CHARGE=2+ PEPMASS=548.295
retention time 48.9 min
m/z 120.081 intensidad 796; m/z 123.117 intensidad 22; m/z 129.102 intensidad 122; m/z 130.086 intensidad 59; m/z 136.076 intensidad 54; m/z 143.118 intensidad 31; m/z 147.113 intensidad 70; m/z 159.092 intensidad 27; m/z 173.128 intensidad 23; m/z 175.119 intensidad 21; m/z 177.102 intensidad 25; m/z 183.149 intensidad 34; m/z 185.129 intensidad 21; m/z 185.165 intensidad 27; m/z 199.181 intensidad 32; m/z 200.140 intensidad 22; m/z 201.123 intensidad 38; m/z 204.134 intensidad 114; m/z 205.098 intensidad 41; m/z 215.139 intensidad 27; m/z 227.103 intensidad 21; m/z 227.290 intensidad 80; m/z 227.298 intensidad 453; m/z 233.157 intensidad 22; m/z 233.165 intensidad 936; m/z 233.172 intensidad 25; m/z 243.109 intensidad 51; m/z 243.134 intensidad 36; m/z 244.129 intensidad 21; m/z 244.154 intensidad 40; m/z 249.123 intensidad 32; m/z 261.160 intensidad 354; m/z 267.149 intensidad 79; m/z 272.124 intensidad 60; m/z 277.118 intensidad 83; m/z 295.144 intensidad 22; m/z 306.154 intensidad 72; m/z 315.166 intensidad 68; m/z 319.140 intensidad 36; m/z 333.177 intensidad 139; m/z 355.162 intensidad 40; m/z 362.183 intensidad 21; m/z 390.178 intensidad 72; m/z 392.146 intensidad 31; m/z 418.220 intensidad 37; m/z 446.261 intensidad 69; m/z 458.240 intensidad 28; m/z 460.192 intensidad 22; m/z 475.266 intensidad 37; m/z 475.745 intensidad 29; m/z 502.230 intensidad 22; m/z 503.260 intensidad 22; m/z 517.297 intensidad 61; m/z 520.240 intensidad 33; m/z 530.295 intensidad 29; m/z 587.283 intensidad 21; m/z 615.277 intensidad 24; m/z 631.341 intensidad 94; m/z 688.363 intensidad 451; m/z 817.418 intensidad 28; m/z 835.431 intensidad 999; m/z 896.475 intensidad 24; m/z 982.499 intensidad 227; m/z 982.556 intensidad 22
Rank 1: LFFGNAIEGK
Confidence: 99%
Modified residues: none
Explained intensity: 75%
Cleavages seen: 9 of 9
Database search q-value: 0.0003
From protein: Apolipoprotein B-100 (APOB, P04114)
Residues: 2844-2853
Organism: Homo sapiens
Stretches of unproven order: none
Interpreted peaks: 147.113 = y(1); 204.134 = y(2); 333.177 = y(3); 446.261 = y(4); 517.297 = y(5); 631.341 = y(6); 688.363 = y(7); 835.431 = y(8); 418.220 = y(8)²⁺; 982.499 = y(9); 261.160 = b(2); 129.102 = y(1)-H2O; 130.086 = y(1)-NH3; 315.166 = y(3)-H2O; 817.418 = y(8)-H2O; 233.165 = a(2); 177.102 = FG-CO internal; 185.129 = AI internal; 205.098 = FG internal; 215.139 = IE-CO internal; 243.109 = GNA internal; 243.134 = IE internal; 267.149 = FF-CO internal; 295.144 = FF internal; 319.140 = FGN internal; 390.178 = FGNA internal; 120.081 = imm(F)

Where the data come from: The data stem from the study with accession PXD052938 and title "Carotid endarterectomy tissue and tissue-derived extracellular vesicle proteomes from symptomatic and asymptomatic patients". Organism: Homo sapiens. Peptides were generated by digestion with trypsin. Acquisition: HCD on Orbitrap Exploris 480.